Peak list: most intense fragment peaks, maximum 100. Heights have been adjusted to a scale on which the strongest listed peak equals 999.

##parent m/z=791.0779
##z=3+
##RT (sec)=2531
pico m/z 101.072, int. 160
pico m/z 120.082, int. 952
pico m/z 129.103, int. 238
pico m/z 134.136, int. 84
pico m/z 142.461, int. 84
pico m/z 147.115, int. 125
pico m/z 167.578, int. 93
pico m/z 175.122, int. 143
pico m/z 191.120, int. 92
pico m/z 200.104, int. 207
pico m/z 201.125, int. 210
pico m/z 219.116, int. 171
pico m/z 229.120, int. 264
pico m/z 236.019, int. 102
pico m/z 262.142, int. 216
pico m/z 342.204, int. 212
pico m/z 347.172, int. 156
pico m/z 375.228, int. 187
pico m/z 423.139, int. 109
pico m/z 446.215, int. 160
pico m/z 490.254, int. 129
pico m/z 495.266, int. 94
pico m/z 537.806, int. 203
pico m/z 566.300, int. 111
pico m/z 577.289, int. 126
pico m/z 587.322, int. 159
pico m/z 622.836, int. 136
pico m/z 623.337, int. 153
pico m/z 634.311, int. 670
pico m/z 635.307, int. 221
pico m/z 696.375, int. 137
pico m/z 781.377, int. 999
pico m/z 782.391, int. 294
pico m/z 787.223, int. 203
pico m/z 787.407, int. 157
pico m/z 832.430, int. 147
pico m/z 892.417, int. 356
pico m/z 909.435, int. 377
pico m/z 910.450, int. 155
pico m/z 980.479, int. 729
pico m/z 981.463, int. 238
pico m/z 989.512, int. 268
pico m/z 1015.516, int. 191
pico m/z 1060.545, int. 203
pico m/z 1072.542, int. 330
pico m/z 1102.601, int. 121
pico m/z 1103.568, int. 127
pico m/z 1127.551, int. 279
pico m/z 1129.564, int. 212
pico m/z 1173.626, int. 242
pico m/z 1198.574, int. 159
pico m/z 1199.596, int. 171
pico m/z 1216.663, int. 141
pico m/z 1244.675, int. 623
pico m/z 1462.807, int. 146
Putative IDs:
* LDLAQYRELAAFAQFGSDLDK (confidence 99%)
Molecular formula: C107H163N27O34
Theoretical neutral mass: 2370.1856 Da
Mass error: +11.1 ppm
Matched intensity: 77%
Cleavages seen: 16 of 20
Neutral mass: 2370.212 Da
Order not fixed by the main ion series: A4-E8
Labelled peaks: y7 781.377, immonium F 120.082, y9 980.479, y6 634.311, b11 1244.675, y8 909.435, y8-NH3 892.417, y10 1127.551, b8 989.512, b2 229.120, b10 1173.626, y1-H2O 129.103, y12²⁺ 635.307, y2 262.142, b3 342.204, y20²⁺ 1129.564, a2 201.125, int(AQ) 200.104, y18²⁺ 1015.516, y3 375.228, int(AF) 219.116, y8-H2O²⁺ 446.215, immonium Q 101.072, y11 1198.574, b10²⁺ 587.322, b14-NH3²⁺ 787.407, int(FAQ) 347.172, b11²⁺+i 623.337, b13 1462.807, b12²⁺ 696.375, b11²⁺ 622.836, y4 490.254, y5 577.289, y1 147.115, b9 1102.601, b8²⁺ 495.266, int(AF-CO) 191.120

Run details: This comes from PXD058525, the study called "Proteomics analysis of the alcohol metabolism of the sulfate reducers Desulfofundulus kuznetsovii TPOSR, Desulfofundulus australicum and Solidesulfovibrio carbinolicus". Experimental condition: material: cells; genotype: wild type; treatment: electron donor: ethanol; dose: 20 mM; medium: sulfate basal medium with cobalt and vitamin B12; time: mid-exponential phase. The protein sample was treated with trypsin for digestion. Data were collected with HCD fragmentation on Orbitrap Exploris 480.